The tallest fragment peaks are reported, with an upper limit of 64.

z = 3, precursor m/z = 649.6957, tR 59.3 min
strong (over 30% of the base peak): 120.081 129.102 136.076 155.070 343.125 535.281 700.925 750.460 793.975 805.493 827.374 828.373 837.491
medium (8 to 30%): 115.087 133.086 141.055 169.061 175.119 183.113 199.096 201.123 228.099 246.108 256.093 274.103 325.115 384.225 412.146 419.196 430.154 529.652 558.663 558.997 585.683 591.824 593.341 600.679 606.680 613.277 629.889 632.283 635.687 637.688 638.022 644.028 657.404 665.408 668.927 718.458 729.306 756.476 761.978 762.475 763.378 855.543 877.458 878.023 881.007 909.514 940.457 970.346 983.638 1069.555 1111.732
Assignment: (ac)-SGSSSVAAM(ox)KKVVQQLRL
P(correct): 99%
Lower-ranked matches: -
Modified residues: acetylation on the N-terminus and oxidation on M9 | Calculated monoisotopic mass: 1946.0619 Da | Explained intensity: 47% | Bond coverage: 13 of 17 | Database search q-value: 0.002 | Source protein: Guanine nucleotide-binding protein G(I)/G(S)/G(O) subunit gamma-5 (GNG5, P63218) | Position in protein: 2-19 | Protein's organism: Homo sapiens | Measured neutral mass: 1946.065 Da | Residues whose order the peaks leave open: Q14-L18
Marked peaks: 837.491 (y15^2), 700.925 (y12^2), 793.975 (y14^2), 750.460 (y13^2), 805.493 (y15-64^2), 343.125 (b4-18), 881.007 (y16^2), 169.061 (b2-18), 665.408 (y11^2), 274.103 (b3), 606.680 (y17^3), 983.638 (y8), 668.927 (y12-64^2), 657.404 (y5), 756.476 (y6), 909.514 (y17^2), 855.543 (y7), 256.093 (b3-18), 718.458 (y13-64^2), 629.889 (y10^2), 558.997 (y15^3 M+1), 430.154 (b5-18), 1111.732 (y9), 246.108 (a3), 558.663 (y15^3), 761.978 (y14-64^2)

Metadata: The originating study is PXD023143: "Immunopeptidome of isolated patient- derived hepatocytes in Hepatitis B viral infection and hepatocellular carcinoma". Sample species: Homo sapiens. Experimental condition: extract: HLA-I bound peptides (immunoprecipitation). Take into account that no protease digestion was applied to these peptides. Fragment spectra were generated by HCD and measured on Orbitrap Fusion Lumos.